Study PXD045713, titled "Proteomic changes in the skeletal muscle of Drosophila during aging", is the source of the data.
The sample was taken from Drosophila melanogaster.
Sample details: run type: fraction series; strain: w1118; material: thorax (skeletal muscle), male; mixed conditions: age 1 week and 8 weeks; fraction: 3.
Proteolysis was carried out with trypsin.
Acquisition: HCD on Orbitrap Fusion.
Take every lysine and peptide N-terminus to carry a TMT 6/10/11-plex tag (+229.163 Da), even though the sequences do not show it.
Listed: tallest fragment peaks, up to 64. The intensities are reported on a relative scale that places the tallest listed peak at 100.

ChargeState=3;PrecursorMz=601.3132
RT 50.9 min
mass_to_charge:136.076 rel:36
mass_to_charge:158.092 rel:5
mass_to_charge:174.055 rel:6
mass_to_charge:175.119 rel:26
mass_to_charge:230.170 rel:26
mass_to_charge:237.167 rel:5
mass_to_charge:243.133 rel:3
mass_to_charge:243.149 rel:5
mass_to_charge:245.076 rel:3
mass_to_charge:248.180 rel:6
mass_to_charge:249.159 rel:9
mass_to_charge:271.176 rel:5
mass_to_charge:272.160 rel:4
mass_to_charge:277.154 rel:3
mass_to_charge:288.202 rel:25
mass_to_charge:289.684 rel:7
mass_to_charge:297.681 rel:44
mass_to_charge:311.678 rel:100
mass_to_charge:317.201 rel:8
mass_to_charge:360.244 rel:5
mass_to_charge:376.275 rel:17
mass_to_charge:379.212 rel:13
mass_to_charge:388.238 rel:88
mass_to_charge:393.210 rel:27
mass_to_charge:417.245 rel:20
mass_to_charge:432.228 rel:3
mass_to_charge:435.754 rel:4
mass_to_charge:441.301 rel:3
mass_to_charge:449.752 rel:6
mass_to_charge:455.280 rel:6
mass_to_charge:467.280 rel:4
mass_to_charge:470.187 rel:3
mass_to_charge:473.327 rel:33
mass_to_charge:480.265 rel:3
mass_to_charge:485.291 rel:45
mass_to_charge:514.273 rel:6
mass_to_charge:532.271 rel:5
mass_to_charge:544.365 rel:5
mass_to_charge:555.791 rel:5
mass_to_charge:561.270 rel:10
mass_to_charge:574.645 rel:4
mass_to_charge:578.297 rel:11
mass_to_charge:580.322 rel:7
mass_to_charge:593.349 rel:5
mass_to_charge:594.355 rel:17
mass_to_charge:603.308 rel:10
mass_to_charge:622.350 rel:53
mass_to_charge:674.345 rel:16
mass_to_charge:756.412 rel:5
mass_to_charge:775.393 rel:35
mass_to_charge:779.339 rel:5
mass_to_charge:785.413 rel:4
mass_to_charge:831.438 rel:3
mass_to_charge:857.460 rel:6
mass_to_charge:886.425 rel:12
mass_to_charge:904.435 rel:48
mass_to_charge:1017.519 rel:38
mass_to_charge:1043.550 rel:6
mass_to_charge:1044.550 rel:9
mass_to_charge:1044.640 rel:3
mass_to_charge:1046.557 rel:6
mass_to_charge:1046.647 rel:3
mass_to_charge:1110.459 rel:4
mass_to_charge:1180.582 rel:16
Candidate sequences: {"SAPHYIETAADEIR": "confident"}
Modified residues: only the fixed ones
Formula: C76[13C]4H125N20[15N]O26
Error: -1.7 ppm
Explained intensity: 74%
Backbone bonds with an ion: 13 of 13
Protein match: non-specific serine/threonine protein kinase (Srpk79D, M9NGC6)
Protein positions: 380-393
Peak identities: 175.119 (y1), 288.202 (y2), 417.245 (y3), 532.271 (y4), 603.308 (y5), 674.345 (y6), 775.393 (y7), 904.435 (y8), 1017.519 (y9), 1180.582 (y10), 317.201 (b1), 388.238 (b2), 485.291 (b3), 622.350 (b4), 311.678 (b4 2+), 785.413 (b5), 393.210 (b5 2+), 449.752 (b6 2+), 514.273 (b7 2+), 158.092 (y1-NH3), 271.176 (y2-NH3), 886.425 (y8-H2O), 467.280 (b3-H2O), 555.791 (b8-H2O 2+), 360.244 (a2), 594.355 (a4), 243.133 (IE internal), 245.076 (DE internal), 249.159 (YI-CO internal), 277.154 (YI internal), 136.076 (Imm-Y), 230.170 (tag ion)